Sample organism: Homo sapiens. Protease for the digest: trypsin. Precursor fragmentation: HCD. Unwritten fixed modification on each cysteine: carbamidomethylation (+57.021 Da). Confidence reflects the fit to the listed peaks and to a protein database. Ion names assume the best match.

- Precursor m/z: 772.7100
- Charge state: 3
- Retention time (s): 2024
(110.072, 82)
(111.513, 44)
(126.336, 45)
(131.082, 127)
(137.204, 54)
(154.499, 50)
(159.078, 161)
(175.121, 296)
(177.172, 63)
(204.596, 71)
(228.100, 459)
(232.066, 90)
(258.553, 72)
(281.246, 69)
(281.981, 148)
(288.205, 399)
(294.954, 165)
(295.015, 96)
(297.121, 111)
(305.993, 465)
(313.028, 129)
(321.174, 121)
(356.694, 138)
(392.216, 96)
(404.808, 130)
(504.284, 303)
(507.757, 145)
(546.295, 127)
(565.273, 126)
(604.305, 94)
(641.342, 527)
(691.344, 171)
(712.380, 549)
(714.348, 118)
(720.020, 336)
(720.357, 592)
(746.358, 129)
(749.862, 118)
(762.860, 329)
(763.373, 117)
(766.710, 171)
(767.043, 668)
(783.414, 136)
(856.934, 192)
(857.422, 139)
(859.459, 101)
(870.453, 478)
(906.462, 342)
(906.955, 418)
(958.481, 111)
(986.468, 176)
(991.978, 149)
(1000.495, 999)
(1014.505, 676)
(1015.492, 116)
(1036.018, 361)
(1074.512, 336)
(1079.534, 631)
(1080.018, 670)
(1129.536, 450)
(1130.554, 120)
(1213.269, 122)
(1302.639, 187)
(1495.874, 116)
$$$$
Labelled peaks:
110.07,imm H
131.08,a2
159.08,b2
175.12,y1
228.10,b3-H2O
288.21,y2
321.17,y5++
356.69,y6++
392.22,y7++
504.28,y4
507.76,y10++
565.27,y11++
641.34,y5
712.38,y6
714.35,y14++
720.02,y21+++
720.36,y21+++ 13C
766.71,precursor-H2O+++
767.04,precursor-NH3+++
783.41,y7
856.93,y16++
870.45,y8
906.46,y17++
991.98,y19-NH3++
1000.50,y19++
1014.51,y10
1036.02,y20++
1074.51,b11
1079.53,y21++
1129.54,y11
1302.64,b13
Plausible peptides:
1. GTSAGMVREGQLN[Deamidated]GSSAAHSEIR (almost certain, 99%)
Calculated monoisotopic mass: 2315.0924 Da | Protein match: Protein FAM118B (FAM118B, Q9BPY3) | Order not fixed by the main ion series: G1-T2, G5-M6, R8-E9, G10-Q11, G14-S15, S20-E21